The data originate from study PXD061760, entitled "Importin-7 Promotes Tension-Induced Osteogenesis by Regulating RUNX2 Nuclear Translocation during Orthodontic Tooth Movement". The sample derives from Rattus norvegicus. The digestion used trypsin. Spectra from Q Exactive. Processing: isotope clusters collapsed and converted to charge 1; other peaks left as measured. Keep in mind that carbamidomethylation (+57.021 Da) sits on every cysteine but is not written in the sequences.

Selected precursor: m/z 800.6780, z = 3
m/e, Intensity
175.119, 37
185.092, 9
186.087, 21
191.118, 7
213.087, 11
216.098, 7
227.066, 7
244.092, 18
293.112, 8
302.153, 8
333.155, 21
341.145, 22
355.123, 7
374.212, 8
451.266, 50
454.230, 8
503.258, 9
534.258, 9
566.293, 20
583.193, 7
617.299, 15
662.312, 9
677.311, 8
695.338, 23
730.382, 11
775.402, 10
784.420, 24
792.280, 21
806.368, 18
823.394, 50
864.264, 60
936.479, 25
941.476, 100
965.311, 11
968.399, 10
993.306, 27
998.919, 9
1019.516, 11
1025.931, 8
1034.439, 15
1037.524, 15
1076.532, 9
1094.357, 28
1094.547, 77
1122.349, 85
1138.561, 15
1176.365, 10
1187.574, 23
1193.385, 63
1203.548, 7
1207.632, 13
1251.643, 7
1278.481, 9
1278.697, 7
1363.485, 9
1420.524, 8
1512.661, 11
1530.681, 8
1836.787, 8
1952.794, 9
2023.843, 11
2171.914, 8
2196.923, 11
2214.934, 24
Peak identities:
y1 +R	175.119
y3 +YL	451.266
y4 +D	566.293
y5 +E	695.338
y6 +Q	823.394
y7 +I	936.479
y8 +T	1037.524
y9 +G	1094.547
y10 +I	1207.632
y15	1836.787
y16^2 +C	998.919
y17^2 +A	1034.439
y18 +F	2214.934
b2 +NA	186.087
b3 +F	333.155
b8	993.306
b9 +E	1122.349
b10 +A	1193.385
y6-NH3	806.368
y8-H2O	1019.516
y9-H2O	1076.532
y17-NH3^2	1025.931
y18-H2O	2196.923
b10-NH3	1176.365
a9	1094.357
Assignment: NAFACFDEEAIGTIQEDYLR with a potassium ion in place of a proton (+37.956 Da); the site is not settled (confidence 90%)
Observed mass: 2399.012 Da